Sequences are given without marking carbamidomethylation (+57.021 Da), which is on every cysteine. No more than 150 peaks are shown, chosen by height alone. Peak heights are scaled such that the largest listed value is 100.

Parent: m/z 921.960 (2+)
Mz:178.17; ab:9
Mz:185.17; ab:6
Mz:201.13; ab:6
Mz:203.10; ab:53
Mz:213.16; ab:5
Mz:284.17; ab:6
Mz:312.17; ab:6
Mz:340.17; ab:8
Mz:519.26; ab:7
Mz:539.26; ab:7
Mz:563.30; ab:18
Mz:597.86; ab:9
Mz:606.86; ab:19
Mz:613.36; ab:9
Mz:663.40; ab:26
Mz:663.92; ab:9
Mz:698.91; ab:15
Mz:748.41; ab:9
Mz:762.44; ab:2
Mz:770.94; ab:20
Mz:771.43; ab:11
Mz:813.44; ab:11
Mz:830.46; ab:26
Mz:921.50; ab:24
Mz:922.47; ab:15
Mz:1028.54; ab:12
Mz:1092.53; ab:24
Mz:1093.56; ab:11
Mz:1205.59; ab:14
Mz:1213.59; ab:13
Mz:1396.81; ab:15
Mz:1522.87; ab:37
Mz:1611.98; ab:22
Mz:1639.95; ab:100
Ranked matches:
  VLYDFIM[Oxidation]DPAVGPYAR	0.90
Mods: oxidation on M7
Theoretical neutral mass: 1841.9022 Da
Matched intensity: 15%
Backbone bonds with an ion: 4 of 15
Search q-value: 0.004
Organism: Drosophila melanogaster
Order not shown by the fragments: V1-L2, Y3-I6, M7-D8, P9-V11, G12-R16
What each peak is: {"185.17": "a(2)", "213.16": "b(2)", "563.30": "y(5)", "813.44": "y(8)-NH3", "830.46": "y(8)", "1092.53": "y(10)"}

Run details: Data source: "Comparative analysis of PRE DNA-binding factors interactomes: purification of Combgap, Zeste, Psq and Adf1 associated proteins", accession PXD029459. This sample is of Drosophila melanogaster origin. Sample conditions: strain: S2 cells; material: nuclear extract; extract: immunoprecipitation eluate. Proteolysis was carried out with trypsin. Tandem mass spectra were obtained on Orbitrap Fusion Lumos.